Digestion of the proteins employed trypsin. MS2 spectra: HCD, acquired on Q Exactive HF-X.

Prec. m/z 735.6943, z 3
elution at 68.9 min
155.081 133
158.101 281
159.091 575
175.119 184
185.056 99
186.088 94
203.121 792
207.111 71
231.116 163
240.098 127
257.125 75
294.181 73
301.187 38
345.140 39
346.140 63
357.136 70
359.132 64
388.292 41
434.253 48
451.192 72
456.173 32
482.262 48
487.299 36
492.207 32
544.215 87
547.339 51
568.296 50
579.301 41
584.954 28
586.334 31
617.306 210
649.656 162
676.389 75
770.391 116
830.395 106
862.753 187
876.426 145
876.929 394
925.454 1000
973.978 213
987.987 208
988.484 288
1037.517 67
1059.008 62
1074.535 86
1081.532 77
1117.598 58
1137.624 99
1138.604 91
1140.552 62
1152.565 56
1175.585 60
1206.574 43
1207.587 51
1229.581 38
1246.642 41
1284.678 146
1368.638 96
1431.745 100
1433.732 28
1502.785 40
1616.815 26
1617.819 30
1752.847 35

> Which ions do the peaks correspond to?
388.292,y_3
1137.624,y_9
1284.678,y_10
1431.745,y_11
1502.785,y_12
1616.815,y_13
987.987,y_16++
1037.517,y_17++
231.116,b_2
346.140,b_3
203.121,a_2
359.132,int(DGW)
159.091,imm. W
988.484,y_16++ isotope
1617.819,y_13 isotope

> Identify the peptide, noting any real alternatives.
MVDGWNAFFFDKTEELKK
Conf.: 99%
Next best: n/a
Likely also present: DSGPPPSTVSEAEFEEIMKR/3 at m/z 736.02, with y_1 175.119, y_3 434.253, y_4 547.339, y_8 1081.532, y_9 1152.565, y_11 1368.638, y_15 1752.847